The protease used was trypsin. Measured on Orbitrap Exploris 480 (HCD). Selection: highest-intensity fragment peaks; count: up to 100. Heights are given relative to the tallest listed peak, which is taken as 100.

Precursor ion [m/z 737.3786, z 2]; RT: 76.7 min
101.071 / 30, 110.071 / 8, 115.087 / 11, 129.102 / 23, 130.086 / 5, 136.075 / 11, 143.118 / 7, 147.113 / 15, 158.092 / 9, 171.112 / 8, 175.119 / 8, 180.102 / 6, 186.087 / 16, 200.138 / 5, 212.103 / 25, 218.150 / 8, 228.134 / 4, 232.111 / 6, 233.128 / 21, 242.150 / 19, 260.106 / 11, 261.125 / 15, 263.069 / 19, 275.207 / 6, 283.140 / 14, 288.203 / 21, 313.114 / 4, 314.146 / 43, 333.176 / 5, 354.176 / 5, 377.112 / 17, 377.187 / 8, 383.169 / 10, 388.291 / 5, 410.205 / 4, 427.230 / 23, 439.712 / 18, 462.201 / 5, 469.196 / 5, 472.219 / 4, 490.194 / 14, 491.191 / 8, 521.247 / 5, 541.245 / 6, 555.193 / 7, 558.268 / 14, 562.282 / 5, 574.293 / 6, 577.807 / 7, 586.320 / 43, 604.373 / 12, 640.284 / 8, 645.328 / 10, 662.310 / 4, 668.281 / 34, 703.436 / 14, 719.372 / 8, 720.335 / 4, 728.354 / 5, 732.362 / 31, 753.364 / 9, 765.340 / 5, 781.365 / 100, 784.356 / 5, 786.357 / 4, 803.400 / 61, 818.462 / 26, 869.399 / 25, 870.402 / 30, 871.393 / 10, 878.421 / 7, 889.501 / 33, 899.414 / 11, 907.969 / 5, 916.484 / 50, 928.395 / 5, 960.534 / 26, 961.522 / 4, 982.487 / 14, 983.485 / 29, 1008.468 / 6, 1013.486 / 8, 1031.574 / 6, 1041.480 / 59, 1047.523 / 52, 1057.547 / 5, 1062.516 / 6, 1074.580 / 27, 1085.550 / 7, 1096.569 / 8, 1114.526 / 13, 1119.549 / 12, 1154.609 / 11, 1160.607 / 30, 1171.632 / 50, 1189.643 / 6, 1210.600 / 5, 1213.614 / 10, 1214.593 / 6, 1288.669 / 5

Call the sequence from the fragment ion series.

Charge 2+ and m/z 737.3786 put the neutral mass of the precursor at 1472.743 Da.

Take water plus a proton (19.018) as the start and read the y series from the C-terminus:
y1 175.119: +156.101 = R
y2 288.203: +113.084 = L/I
y? 574.293: +286.090 = unidentified residues
y? 645.328: +71.035 = A
y? 732.362: +87.034 = S
y? 803.400: +71.038 = A
y? 916.484: +113.084 = L/I
y? 1047.523: +131.039 = M
y? 1160.607: +113.084 = L/I
y? 1288.669: +128.062 = Q
Remaining mass between the last y ion and MH+: 185.08 = a gap that fits A + N, or G + Q (order open)

b series from the N-terminal end, starting value H+ (1.007):
b2 186.087: +185.080 = a gap that fits A + N, or G + Q (order open)
b3 314.146: +128.059 = Q
b4 427.230: +113.084 = L/I
b5 558.268: +131.038 = M

Reading, N- to C-terminus: <gap 185.080>QLMLASA<gap 286.090>LR (unresolved stretches are given as masses). Any L could be I.

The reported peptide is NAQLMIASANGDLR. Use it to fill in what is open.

185.080 Da is NA, whose residues add up to 185.080.
286.090 Da is NGD, whose residues add up to 286.091.
Calculated mass 1472.741 Da; observed 1472.743 Da.

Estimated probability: 99%
Fragment ions: 175.119 y1+, 288.203 y2+, 574.293 y5+, 645.328 y6+, 732.362 y7+, 803.400 y8+, 916.484 y9+, 1047.523 y10+, 1160.607 y11+, 1288.669 y12+, 186.087 b2+, 314.146 b3+, 427.230 b4+, 558.268 b5+, 410.205 b4-NH3+, 541.245 b5-NH3+, 158.092 a2+, 101.071 imm. Q
Looks chimeric with: AGEC(cam)HLIPYPNAADVSELKK, charge 3, m/z 738.04; its peaks: 147.113 y1+, 275.207 y2+, 388.291 y3+, 555.193 b5+, 668.281 b6+, 703.436 y6+, 781.365 b7+, 818.462 y7+, 878.421 b8+, 889.501 y8+, 960.534 y9+, 1041.480 b9+, 1074.580 y10+, 1171.632 y11+